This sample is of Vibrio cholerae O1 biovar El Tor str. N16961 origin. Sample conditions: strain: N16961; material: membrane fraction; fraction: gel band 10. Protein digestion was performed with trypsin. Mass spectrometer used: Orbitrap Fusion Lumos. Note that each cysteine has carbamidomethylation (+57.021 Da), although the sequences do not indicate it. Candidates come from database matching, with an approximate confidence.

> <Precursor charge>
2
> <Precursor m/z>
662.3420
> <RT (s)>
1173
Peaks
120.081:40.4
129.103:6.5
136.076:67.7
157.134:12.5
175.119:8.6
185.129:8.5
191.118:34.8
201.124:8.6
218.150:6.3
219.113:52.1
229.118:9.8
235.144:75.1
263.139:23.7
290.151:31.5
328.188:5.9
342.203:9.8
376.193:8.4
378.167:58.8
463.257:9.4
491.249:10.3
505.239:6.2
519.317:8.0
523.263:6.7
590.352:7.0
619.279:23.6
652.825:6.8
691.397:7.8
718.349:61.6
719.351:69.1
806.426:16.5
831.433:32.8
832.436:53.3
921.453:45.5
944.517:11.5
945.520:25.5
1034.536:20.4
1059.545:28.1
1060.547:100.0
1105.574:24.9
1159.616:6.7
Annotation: [(218.150, "y2"), (519.317, "y5"), (590.352, "y6"), (691.397, "y7"), (806.426, "y8"), (921.453, "y9"), (1034.536, "y10"), (1105.574, "y11"), (219.113, "b2"), (290.151, "b3"), (129.103, "y1-H2O"), (201.124, "y2-NH3"), (191.118, "a2"), (120.081, "imm F")]
Candidate sequences:
1. FAALDDTASTIAK | confident, 99%
Modifications: none | Elemental formula: C58H94N14O21 | Monoisotopic mass: 1322.6718 Da | Mass error: -1.8 ppm | Bond coverage: 8 of 12 | Protein match: Lipoprotein (VC_1997, Q9KQK1) | Species: Vibrio cholerae
Likely interfering peptide: YVDLIVNENSR, charge 2, m/z 661.34; its peaks: y1 175.119, b2 263.139, y3 376.193, b3 378.167, b4 491.249, y4 505.239, y5 619.279, y6 718.349, y7 831.433, y8 944.517, y9 1059.545